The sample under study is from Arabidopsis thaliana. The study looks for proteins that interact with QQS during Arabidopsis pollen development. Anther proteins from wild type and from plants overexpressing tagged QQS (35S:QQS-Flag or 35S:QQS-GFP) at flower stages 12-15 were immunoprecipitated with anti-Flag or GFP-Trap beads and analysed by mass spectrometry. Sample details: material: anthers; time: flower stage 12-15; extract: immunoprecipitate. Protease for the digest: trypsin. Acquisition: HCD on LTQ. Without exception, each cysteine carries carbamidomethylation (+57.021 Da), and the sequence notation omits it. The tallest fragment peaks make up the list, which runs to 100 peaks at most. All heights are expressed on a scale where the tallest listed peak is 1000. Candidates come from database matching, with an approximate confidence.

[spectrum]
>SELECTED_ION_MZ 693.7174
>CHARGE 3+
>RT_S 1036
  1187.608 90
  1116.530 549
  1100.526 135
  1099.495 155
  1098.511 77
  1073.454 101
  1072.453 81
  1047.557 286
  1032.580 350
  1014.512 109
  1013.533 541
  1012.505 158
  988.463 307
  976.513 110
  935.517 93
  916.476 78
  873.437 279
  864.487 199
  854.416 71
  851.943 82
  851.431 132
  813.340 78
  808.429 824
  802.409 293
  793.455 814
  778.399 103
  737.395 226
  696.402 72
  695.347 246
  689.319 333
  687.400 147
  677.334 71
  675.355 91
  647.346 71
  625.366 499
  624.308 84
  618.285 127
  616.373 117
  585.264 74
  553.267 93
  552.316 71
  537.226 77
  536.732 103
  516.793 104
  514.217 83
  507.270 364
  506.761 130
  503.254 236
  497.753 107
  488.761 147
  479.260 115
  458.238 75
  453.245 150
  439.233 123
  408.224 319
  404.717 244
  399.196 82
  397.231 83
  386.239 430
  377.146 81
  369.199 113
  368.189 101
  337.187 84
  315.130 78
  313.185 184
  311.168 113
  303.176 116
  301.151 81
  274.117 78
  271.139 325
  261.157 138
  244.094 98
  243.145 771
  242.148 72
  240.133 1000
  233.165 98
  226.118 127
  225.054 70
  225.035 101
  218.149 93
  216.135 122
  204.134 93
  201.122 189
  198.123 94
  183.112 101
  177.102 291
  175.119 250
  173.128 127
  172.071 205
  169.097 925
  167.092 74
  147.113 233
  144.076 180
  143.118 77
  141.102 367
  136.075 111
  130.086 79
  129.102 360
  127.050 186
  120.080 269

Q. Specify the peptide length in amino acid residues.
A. A total of 26 residues.

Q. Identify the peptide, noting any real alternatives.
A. IPGAAAAGGAAPAAPAAPAPAAPAAK (confident, 99%)

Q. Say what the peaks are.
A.
  129.102 y1-H2O
  130.086 y1-NH3
  147.113 y1
  201.122 y2-NH3
  218.149 y2
  226.118 PGA internal
  240.133 AAP internal
  271.139 GAAA internal
  311.168 AAPA internal
  313.185 y7^2
  337.187 PAAP internal
  368.189 PGAAA internal
  386.239 y4
  397.231 y9^2
  408.224 PAAPA internal
  479.260 PAAPAA internal
  516.793 y12^2
  552.316 b7
  625.366 y7
  696.402 y8
  737.395 b10
  793.455 y9
  808.429 b11
  864.487 y10
  976.513 b13
  1032.580 y12
  1047.557 b14

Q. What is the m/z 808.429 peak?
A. Assignment for m/z 808.429: b11, i.e. the first 11 residues (IPGAAAAGGAA), charge 1+.

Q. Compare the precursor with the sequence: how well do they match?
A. Referenced to the computed m/z of 693.7164, the error is +1.5 ppm.

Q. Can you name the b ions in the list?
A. b7, b10, b11, b13 and b14.

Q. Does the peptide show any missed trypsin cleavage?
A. No missed sites.